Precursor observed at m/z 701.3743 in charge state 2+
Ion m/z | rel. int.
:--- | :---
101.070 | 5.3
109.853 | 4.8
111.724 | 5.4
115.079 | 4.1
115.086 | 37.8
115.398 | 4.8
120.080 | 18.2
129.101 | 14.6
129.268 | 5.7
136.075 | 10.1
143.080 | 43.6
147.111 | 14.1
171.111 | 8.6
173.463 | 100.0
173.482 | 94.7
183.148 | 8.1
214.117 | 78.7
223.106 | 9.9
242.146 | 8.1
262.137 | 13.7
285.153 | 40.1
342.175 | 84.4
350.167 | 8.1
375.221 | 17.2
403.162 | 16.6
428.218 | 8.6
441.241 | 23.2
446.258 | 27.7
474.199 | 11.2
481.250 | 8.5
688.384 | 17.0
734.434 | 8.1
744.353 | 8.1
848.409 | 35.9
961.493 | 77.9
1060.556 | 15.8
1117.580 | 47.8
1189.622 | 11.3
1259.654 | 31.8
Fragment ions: {"y1 +K": 147.111, "y2 +D": 262.137, "y3 +L": 375.221, "y4 +A": 446.258, "y6 +EL": 688.384, "y7 +C[+57.0215]": 848.409, "y8 +L": 961.493, "y8++": 481.250, "y9 +V": 1060.556, "y10 +G": 1117.580, "y12 +AA": 1259.654, "b1 +[+43.0058]-V": 143.080, "b2 +A": 214.117, "b3 +A": 285.153, "b4 +G": 342.175, "b5 +V": 441.241, "y1-H2O": 129.101, "a1": 115.086, "int. LC[+57.0215]E": 403.162, "int. C[+57.0215]ELA": 474.199}
Best match: [+43.0058]-VAAGVLC[+57.0215]ELALDK (prob. 0.90)
Molecular formula: C60H104N16O20S
Theoretical neutral mass: 1400.7334 Da
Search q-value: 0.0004
Precursor neutral mass: 1400.734 Da
Order not shown by the fragments: E8-L9

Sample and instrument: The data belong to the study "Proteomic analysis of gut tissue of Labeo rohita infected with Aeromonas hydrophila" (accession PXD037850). Sample species: Labeo rohita. Conditions of this sample: material: intestine tissue; treatment: vehicle (PBS injection); time: 48 hours post infection. The digestion used trypsin. Fragmentation was carried out by HCD, with Orbitrap Fusion as the instrument.